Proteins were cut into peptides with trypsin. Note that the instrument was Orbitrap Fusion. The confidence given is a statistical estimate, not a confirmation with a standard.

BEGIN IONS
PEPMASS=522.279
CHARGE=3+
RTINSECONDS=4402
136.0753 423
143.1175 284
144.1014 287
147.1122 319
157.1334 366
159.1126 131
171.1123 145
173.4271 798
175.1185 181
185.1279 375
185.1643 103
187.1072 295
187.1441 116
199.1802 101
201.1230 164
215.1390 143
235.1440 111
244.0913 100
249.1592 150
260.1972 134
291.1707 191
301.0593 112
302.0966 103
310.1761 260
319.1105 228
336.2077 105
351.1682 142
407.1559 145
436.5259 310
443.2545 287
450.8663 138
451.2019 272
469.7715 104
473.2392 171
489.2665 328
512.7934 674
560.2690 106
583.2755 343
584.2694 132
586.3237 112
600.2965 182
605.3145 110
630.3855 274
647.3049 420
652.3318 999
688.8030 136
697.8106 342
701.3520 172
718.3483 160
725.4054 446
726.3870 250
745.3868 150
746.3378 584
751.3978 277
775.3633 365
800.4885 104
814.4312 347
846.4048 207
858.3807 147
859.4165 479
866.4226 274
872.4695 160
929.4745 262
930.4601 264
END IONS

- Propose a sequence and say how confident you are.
  ITKDAGLDVYDQVK
How sure: 99%

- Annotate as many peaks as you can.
  m/z 652.3318: y5
m/z 136.0753: imm. Y
m/z 814.4312: b8
m/z 489.2665: y4
m/z 147.1122: y1
m/z 751.3978: y6
m/z 866.4226: y7
m/z 701.3520: b13-NH3²⁺
m/z 407.1559: YDQ internal
m/z 215.1390: b2
m/z 187.1441: a2
m/z 586.3237: b6
m/z 244.0913: DAG internal

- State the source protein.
  GGGtGRT protein (ABID13_005588, A0A3E2V281, Enterocloster citroniae), residues 32 to 45; number of other genes with the same peptide: 2.

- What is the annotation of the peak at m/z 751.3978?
  The ion observed at m/z 751.3978 is y6. It represents the last 6 residues (VYDQVK), charge 1+.

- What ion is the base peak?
  The ion observed at m/z 652.3318 is y5. It represents the last 5 residues (YDQVK), charge 1+.

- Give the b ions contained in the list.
  b2, b6 and b8.